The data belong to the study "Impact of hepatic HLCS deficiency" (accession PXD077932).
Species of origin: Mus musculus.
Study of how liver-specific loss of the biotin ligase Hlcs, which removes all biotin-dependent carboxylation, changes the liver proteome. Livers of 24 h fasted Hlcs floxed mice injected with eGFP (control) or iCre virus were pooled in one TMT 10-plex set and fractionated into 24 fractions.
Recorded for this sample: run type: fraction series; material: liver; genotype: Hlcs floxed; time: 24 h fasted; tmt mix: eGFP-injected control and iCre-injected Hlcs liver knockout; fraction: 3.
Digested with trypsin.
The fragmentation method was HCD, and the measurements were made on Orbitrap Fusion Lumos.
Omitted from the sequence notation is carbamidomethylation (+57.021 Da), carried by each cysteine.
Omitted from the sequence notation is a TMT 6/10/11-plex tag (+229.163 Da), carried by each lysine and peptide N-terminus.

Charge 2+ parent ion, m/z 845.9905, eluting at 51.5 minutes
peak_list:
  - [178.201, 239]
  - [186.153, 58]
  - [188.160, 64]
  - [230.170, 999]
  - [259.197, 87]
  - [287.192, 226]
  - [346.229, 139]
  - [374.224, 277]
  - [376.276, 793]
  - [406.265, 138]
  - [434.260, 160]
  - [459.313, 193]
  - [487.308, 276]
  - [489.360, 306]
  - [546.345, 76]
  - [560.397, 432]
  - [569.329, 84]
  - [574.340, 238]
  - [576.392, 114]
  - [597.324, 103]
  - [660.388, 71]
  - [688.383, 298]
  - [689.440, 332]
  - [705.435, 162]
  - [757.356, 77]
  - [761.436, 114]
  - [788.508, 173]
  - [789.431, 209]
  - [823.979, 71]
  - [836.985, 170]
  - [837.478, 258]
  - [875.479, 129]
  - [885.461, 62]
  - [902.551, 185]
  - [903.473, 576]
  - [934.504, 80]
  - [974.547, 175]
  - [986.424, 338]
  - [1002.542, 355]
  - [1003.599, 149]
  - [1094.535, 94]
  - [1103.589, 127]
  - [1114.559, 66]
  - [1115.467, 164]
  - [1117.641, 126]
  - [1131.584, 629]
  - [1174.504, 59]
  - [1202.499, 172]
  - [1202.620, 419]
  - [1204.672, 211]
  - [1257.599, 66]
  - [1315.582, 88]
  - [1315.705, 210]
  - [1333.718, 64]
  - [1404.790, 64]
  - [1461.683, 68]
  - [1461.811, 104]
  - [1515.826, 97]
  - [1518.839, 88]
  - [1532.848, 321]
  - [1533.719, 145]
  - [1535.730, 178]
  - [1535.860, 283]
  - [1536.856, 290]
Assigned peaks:
376.276 y1+ +K
489.360 y2+ +L
560.397 y3+ +A
689.440 y4+ +E
788.508 y5+ +V
902.551 y6+ +N
1003.599 y7+ +T
1117.641 y8+ +N
1204.672 y9+ +S
1404.790 y11+ +SL
287.192 b1+ +G
374.224 b2+ +S
487.308 b3+ +L
574.340 b4+ +S
688.383 b5+ +N
789.431 b6+ +T
903.473 b7+ +N
1002.542 b8+ +V
1131.584 b9+ +E
1202.620 b10+ +A
1315.705 b11+ +L
885.461 b7-H2O+
1114.559 b9-NH3+
259.197 a1+
346.229 a2+
459.313 a3+
546.345 a4+
660.388 a5+
761.436 a6+
875.479 a7+
974.547 a8+
1103.589 a9+
836.985 precursor-H2O++
837.478 precursor-NH3++
230.170 cleaved tag
Proposed peptides:
  GSLSNTNVEALK (near certain, 99%)
Modifications: only the fixed ones; Molecular formula: C67[13C]8H129N17[15N]2O24; Monoisotopic mass: 1689.9667 Da; Mass error: -0.1 ppm; Explained intensity: 70%; Backbone bonds with an ion: 11 of 11; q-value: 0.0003; Protein: Acetyl-coenzyme A thioesterase (Acot12, Q9DBK0); Protein positions: 350-361; Protein's organism: Mus musculus; Measured neutral mass: 1689.966 Da; Residues the ladder does not order: none
Probably mixed in: GFYCNDESIK (2+), giving b2+ 434.260, y3+ 576.392, b3+ 597.324, y4+ 705.435, b4+ 757.356, y6+ 934.504, b6+ 986.424, y7+ 1094.535, b7+ 1115.467, b8+ 1202.499, y8+ 1257.599, b9+ 1315.582